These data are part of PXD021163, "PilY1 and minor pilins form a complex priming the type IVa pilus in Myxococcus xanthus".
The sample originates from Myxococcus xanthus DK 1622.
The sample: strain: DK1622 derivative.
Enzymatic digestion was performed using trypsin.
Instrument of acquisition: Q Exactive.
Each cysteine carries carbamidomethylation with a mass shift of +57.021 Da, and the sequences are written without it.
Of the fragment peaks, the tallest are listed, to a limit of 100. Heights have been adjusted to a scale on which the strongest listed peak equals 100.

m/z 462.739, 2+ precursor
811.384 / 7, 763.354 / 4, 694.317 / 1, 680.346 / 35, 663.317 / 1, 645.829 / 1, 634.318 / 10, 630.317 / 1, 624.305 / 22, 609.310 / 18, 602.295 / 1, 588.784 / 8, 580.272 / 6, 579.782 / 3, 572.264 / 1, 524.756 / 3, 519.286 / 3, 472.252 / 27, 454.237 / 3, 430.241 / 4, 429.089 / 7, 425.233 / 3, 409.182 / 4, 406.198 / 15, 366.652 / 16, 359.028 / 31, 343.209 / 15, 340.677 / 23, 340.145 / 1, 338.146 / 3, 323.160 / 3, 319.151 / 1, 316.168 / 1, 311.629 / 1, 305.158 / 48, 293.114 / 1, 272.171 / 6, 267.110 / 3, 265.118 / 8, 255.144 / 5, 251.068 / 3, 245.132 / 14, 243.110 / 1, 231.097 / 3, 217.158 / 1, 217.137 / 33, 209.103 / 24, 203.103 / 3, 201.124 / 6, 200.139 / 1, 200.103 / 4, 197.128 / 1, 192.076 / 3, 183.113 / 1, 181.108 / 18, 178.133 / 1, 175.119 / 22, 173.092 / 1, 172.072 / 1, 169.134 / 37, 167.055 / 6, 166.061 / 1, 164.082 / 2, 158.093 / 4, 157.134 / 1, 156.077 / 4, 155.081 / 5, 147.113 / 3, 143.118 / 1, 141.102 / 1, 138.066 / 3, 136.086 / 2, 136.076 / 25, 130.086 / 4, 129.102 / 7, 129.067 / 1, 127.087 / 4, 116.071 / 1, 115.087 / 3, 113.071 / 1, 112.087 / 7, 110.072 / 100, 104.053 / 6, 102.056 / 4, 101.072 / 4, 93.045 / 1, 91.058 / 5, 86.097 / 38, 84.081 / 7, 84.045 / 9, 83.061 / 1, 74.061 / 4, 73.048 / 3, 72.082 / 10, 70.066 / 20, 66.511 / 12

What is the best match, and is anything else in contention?
LMAHEAPR (99%)

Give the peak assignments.
* 110.072 = H immonium
* 305.158 = y_5(2+)
* 86.097 = L/I immonium
* 680.346 = y_6
* 217.137 = a_2
* 472.252 = y_4
* 209.103 = int(AH)
* 340.677 = y_6(2+)
* 175.119 = y_1
* 70.066 = P immonium
* 609.310 = y_5
* 181.108 = int(AH-28)
* 406.198 = y_7(2+)
* 343.209 = y_3
* 245.132 = b_2
* 84.045 = E-18 immonium
* 811.384 = y_7
* 112.087 = R-17 immonium
* 272.171 = y_2
* 104.053 = M immonium
* 255.144 = y_2-17
* 102.056 = E immonium
* 409.182 = int(AHEA)
* 158.093 = y_1-17
* 454.237 = y_4-18
* 267.110 = int(HE)
* 338.146 = int(AHE)
* 340.145 = int(MAH)
* 663.317 = y_6-17
* 316.168 = b_3

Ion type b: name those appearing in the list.
b2 and b3.

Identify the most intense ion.
Ion H immonium is the peak at m/z 110.072: the immonium ion of histidine.